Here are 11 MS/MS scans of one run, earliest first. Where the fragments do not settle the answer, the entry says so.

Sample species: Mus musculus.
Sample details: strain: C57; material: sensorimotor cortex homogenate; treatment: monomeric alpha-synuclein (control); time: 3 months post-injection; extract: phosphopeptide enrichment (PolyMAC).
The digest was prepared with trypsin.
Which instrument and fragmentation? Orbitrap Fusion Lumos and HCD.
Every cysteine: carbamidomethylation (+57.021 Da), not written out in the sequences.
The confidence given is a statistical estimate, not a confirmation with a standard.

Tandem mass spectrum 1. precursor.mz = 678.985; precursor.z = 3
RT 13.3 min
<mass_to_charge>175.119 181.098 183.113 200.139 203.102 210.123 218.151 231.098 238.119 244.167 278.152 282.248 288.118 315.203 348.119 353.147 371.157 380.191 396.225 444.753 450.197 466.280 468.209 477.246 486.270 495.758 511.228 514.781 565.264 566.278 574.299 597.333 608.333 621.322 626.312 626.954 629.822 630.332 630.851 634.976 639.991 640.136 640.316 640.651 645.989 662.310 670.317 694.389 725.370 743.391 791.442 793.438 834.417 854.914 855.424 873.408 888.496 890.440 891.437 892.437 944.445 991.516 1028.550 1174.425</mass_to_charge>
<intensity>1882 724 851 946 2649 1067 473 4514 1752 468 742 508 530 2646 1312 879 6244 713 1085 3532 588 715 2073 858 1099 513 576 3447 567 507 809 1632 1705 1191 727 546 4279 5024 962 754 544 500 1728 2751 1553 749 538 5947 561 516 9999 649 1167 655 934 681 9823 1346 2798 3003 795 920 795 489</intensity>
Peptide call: unidentified

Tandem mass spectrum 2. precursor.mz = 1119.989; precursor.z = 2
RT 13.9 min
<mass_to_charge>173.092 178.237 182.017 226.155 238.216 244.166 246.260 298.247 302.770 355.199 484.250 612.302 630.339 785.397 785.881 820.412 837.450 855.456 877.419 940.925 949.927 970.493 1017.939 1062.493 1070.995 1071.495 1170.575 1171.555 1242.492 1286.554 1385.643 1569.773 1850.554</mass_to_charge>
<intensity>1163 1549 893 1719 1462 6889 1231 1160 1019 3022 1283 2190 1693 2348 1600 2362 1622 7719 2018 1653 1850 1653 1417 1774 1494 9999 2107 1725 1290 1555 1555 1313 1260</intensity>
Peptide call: ATTDNS[Phospho]PSSKAEDGPAKEEPK
Confidence in the match: 0.70
Other possibilities: ATT[Phospho]DNSPSSKAEDGPAKEEPK [0.20]
From protein: Neuromodulin (Gap43, P06837)
Annotation for the first candidate:
| m/z | ion |
|---|---|
| 855.456 | y8 |
| 244.166 | y2 |
| 355.199 | y3-H2O |
| 785.397 | y15 2+ |
| 1170.575 | y11 |
| 226.155 | y2-H2O |
| 630.339 | y5 |
| 970.493 | y9 |
| 837.450 | y8-H2O |
| 1286.554 | b13-H3PO4 |
| 1070.995 | precursor-H3PO4 2+ |
| 1569.773 | y15 |
| 484.250 | y4-H2O |
| 173.092 | b2 |

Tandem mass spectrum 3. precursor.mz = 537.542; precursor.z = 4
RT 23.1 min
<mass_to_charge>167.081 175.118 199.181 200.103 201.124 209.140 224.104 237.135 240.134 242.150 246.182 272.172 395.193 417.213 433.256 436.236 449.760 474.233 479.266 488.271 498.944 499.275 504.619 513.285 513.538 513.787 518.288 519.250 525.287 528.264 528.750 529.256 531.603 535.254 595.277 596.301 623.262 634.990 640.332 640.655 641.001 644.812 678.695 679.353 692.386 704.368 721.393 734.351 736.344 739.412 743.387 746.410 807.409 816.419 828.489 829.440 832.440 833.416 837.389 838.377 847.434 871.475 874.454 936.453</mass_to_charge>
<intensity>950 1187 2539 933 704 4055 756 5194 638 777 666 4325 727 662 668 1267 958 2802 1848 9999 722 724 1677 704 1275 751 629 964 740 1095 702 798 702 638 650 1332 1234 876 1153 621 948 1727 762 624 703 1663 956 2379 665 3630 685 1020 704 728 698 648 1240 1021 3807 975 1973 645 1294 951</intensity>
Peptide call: SIKADDKLISEEGVDSLTVK
Confidence in the match: 0.30
Other possibilities: other [0.70]
Annotation:
| m/z | ion |
|---|---|
| 874.454 | y16 2+ |
| 201.124 | b2 |
| 743.387 | b14 2+ |
| 246.182 | y2 |

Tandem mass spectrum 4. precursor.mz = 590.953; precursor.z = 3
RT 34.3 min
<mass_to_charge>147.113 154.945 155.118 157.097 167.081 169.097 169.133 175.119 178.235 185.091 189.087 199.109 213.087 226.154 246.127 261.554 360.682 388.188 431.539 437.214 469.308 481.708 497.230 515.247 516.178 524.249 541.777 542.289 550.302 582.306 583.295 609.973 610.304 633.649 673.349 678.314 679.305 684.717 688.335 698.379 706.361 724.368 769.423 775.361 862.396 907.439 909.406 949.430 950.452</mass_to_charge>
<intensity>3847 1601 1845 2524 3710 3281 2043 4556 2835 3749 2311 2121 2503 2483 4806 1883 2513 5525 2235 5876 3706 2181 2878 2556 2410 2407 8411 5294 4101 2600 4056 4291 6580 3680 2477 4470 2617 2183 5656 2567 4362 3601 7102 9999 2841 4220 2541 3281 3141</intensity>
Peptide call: LDHALSSPSSPCEEIK via the M+1 peak
Confidence in the match: 0.90
Other possibilities: none in contention
Theoretical neutral mass: 1768.8302 Da | Matched intensity: 28% | Bond coverage: 8 of 15
Annotation:
| m/z | ion |
|---|---|
| 775.361 | y6 |
| 437.214 | b4 |
| 388.188 | y6 2+ |
| 678.314 | y5 |
| 706.361 | b7-H2O |
| 550.302 | b5 |
| 147.113 | y1 |
| 724.368 | b7 |
| 949.430 | y8 |
| 862.396 | y7 |
| 516.178 | PCEE internal |

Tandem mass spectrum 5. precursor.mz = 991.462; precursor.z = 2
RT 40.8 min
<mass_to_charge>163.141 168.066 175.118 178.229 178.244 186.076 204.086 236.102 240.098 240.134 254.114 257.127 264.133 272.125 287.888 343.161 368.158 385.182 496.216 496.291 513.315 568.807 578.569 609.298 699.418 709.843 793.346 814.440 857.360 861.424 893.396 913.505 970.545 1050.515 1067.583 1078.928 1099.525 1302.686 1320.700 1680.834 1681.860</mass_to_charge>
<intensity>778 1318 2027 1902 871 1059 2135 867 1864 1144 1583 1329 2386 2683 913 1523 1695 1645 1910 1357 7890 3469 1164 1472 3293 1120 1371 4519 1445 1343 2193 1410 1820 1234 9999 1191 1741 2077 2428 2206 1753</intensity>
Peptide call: unassigned

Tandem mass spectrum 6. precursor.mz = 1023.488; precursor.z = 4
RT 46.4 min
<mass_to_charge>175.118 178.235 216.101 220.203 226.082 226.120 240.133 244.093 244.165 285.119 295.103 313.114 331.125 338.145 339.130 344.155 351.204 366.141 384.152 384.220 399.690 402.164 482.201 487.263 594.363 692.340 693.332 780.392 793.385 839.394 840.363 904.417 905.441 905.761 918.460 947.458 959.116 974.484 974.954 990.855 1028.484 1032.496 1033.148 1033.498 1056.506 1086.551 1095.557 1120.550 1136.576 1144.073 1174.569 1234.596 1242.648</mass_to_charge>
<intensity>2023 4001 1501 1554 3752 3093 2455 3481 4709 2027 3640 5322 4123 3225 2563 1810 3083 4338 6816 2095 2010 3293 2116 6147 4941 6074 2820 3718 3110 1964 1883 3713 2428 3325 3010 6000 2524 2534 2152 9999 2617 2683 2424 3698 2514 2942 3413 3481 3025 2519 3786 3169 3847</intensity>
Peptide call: ENSAAPS[Phospho]PGRPQSASPAKEEQKSETLVNAQQTPLGT[Phospho]PK
Confidence in the match: 0.55
Other possibilities: ENSAAPSPGRPQSAS[Phospho]PAKEEQKSETLVNAQQTPLGT[Phospho]PK [0.25]; ENSAAPSPGRPQS[Phospho]ASPAKEEQKSETLVNAQQTPLGT[Phospho]PK [0.05]; other [0.15]
From protein: Paralemmin-1 (Palm, Q9Z0P4)
Annotation for the first candidate:
| m/z | ion |
|---|---|
| 384.152 | b4-H2O |
| 692.340 | y6 |
| 313.114 | b3-H2O |
| 594.363 | y6-H3PO4 |
| 244.165 | y2 |
| 331.125 | b3 |
| 1174.569 | y32 3+ |
| 226.082 | b2-H2O |
| 904.417 | y8-NH3 |
| 244.093 | b2 |
| 1120.550 | y10 |
| 402.164 | b4 |
| 1234.596 | y11 |
| 793.385 | y7 |
| 1086.551 | y30 3+ |
| 1032.496 | y9-NH3 |
| 240.133 | AAP internal |
| 482.201 | y4 |
| 384.220 | y4-H3PO4 |
| 344.155 | NSAA internal |
| 216.101 | a2 |

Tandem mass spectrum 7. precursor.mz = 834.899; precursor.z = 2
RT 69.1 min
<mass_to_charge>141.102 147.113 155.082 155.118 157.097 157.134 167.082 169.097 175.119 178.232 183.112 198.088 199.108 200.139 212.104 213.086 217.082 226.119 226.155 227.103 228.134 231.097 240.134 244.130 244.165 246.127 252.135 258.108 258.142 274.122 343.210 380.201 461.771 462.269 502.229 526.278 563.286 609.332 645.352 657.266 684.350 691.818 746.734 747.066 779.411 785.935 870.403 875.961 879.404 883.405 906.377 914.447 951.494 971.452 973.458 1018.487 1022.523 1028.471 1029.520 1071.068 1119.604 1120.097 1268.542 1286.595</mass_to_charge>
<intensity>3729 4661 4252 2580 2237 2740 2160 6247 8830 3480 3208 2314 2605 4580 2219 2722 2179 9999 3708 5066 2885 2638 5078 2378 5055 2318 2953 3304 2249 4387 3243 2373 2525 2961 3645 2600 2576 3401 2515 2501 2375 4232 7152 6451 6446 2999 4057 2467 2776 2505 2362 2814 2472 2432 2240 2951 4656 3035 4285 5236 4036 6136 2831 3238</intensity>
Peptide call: no reliable match

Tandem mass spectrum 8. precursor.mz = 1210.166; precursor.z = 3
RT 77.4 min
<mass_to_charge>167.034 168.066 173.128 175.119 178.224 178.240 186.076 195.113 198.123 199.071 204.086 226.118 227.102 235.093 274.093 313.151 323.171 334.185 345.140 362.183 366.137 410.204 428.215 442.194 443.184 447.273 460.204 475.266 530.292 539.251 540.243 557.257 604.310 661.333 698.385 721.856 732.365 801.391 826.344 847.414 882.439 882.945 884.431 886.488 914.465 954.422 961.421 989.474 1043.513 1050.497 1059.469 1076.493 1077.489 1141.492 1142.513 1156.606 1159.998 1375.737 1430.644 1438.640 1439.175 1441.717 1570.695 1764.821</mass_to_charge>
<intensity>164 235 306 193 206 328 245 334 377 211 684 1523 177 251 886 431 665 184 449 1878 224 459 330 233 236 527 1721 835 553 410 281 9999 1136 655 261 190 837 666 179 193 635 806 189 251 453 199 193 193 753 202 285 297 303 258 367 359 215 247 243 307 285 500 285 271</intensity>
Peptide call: [Gln->pyro-Glu]-QLHIEGAS[Phospho]LELS[Phospho]DDDTESKTSDVNDTQPPQSE
Confidence in the match: 0.35
Other possibilities: [Gln->pyro-Glu]-QLHIEGAS[Phospho]LELSDDDTESKTS[Phospho]DVNDTQPPQSE [0.20]; [Gln->pyro-Glu]-QLHIEGAS[Phospho]LELSDDDTES[Phospho]KTSDVNDTQPPQSE [0.15]; [Gln->pyro-Glu]-QLHIEGAS[Phospho]LELSDDDTESKT[Phospho]SDVNDTQPPQSE [0.10]; other [0.20]
Annotation for the first candidate:
| m/z | ion |
|---|---|
| 557.257 | y5 |
| 362.183 | b3 |
| 460.204 | y4 |
| 226.118 | QP internal |
| 604.310 | b5 |
| 732.365 | b7 |
| 475.266 | b4 |
| 1043.513 | b10-H3PO4 |
| 801.391 | b8-H3PO4 |
| 323.171 | QPP internal |
| 661.333 | b6 |
| 447.273 | a4 |
| 410.204 | PPQS internal |
| 345.140 | y3-H2O |
| 313.151 | PQS internal |
| 539.251 | y5-H2O |
| 198.123 | QP-CO internal |
| 1156.606 | b11-H3PO4 |
| 195.113 | PP internal |
| 1141.492 | b10 |
| 235.093 | y2 |
| 442.194 | y4-H2O |
| 334.185 | a3 |

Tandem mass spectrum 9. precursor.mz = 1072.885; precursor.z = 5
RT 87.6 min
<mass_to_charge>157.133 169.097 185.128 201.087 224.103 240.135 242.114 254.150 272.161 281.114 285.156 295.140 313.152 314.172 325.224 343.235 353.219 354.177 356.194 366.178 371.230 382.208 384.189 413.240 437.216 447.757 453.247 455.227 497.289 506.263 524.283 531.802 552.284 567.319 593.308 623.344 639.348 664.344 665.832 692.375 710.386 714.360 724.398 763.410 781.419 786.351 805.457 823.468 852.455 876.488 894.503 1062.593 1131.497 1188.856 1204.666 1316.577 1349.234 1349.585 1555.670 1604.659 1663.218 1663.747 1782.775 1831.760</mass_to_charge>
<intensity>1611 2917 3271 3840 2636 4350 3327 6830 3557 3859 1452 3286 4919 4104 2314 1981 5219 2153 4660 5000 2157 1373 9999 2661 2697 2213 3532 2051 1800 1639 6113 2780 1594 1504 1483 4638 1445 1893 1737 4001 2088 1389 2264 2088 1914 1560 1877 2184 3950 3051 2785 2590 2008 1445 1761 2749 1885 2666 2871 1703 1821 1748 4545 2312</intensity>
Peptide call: unknown

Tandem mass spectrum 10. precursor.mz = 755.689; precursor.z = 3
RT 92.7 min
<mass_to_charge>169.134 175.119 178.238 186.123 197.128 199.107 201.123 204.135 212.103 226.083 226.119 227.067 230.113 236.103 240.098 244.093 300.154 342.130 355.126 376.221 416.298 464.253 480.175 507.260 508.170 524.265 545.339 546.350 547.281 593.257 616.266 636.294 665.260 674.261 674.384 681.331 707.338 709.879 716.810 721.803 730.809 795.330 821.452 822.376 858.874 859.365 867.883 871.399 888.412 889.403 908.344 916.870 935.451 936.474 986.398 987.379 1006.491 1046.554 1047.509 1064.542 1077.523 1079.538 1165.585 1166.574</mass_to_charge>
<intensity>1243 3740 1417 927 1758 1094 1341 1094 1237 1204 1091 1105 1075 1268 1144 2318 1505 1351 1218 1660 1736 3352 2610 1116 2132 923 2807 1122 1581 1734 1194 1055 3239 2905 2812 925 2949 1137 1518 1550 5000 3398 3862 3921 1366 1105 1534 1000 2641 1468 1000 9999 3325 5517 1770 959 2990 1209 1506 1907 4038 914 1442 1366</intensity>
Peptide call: no reliable match

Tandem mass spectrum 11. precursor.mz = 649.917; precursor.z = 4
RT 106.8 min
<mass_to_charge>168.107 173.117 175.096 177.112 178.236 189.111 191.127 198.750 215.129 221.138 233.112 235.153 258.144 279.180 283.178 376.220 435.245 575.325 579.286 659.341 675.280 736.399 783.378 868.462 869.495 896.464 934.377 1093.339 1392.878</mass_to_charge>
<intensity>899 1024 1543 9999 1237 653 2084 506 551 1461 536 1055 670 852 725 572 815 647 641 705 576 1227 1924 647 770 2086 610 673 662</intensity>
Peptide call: no confident match